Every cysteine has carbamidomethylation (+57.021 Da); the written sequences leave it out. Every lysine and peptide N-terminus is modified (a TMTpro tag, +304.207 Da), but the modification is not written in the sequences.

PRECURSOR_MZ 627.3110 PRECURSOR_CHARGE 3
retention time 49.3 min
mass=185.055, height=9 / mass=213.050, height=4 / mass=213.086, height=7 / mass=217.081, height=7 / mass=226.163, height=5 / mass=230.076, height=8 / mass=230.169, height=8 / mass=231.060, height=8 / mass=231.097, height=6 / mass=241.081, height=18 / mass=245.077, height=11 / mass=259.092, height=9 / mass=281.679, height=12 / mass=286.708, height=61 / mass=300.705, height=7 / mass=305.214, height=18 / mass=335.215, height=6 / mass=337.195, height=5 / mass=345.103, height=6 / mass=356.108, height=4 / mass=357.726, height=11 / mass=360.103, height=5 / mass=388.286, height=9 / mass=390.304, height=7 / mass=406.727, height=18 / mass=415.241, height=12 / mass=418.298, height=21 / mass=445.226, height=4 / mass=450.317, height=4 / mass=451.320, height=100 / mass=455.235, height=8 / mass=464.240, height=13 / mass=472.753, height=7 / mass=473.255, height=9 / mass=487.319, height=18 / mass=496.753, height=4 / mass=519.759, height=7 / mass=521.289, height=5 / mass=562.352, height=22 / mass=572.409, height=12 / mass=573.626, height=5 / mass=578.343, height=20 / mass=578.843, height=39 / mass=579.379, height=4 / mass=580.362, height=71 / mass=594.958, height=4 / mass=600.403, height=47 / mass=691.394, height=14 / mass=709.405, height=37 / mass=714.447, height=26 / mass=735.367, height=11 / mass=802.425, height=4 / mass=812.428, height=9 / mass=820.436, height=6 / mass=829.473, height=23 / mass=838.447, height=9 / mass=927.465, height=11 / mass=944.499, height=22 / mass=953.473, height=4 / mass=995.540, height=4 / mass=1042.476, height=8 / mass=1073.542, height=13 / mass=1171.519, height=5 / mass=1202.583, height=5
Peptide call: IS[+79.9663]LNDDEEEK - almost certain
Modified residues: phosphorylation on S2; Calculated monoisotopic mass: 1878.9109 Da; Mass error: +0.1 ppm; Intensity explained: 63%; Backbone bonds with an ion: 7 of 9; Source protein: Adhesion G protein-coupled receptor B3 (ADGRB3, O60242); Precursor neutral mass: 1878.911 Da; Order not shown by the fragments: S2-N4
Assignments: {"y1": 451.32, "y1^2": 226.16, "y2": 580.36, "y3": 709.41, "y4": 838.45, "y5": 953.47, "b1": 418.30, "b4": 812.43, "b6": 1042.48, "b7": 1171.52, "y2-H2O": 562.35, "y2-H2O^2": 281.68, "y3-H2O": 691.39, "y4-H2O": 820.44, "b2-H3PO4": 487.32, "b3-H3PO4": 600.40, "b4-H3PO4": 714.45, "b5-H3PO4": 829.47, "b6-H3PO4": 944.50, "b7-H3PO4": 1073.54, "b8-H3PO4": 1202.58, "a1": 390.30, "internal DE-CO": 217.08, "internal ND": 230.08, "internal DD": 231.06, "internal EE-CO": 231.10, "internal EE-H2O": 241.08, "internal DE": 245.08, "internal EE": 259.09, "internal NDD": 345.10, "internal DDE": 360.10, "tag ion": 305.21}

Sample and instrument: Derived from Homo sapiens. The sample: run type: fraction series; extract: Fe-NTA phosphopeptide enrichment; fraction: 9. Digest: trypsin. Setup: Orbitrap Ascend, HCD.